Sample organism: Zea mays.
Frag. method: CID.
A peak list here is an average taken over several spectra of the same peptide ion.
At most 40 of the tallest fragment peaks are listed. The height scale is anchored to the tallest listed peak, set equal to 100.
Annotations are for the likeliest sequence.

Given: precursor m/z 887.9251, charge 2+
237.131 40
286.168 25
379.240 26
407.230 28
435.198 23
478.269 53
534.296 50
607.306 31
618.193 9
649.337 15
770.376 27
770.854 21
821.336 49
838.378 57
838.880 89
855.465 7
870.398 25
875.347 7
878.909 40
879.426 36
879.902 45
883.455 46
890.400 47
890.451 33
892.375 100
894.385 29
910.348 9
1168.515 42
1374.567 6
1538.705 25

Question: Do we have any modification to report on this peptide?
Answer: No modifications to list.

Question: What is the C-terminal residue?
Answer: That is arginine (R).

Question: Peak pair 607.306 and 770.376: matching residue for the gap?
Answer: Subtraction gives 163.070, which matches the residue mass of tyrosine (Y) (163.063).

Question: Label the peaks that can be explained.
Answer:
435.198,y3 +MER
821.336,y6 +QEE
892.375,y7 +A
1168.515,y9 +YI
1538.705,y13
838.378,y14(2+) +H
237.131,b2 +VH
407.230,b4 +GL
478.269,b5 +A
607.306,b6 +E
770.376,b7 +Y
883.455,b8 +I
875.347,y7-17
379.240,a4
855.465,a8
878.909,precursor-18(2+)
838.880,y14(2+) 13C
879.426,precursor-18(2+) 13C

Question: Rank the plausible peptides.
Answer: VHGLAEYIAQEEMER (99%)

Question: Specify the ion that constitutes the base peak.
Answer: Identity of m/z 892.375: y7 - the last 7 residues (AQEEMER), charge 1+.

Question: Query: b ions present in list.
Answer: b2, b4, b5, b6, b7 and b8.

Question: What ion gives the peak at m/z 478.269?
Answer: m/z 478.269 is b5: the first 5 residues (VHGLA), charge 1+.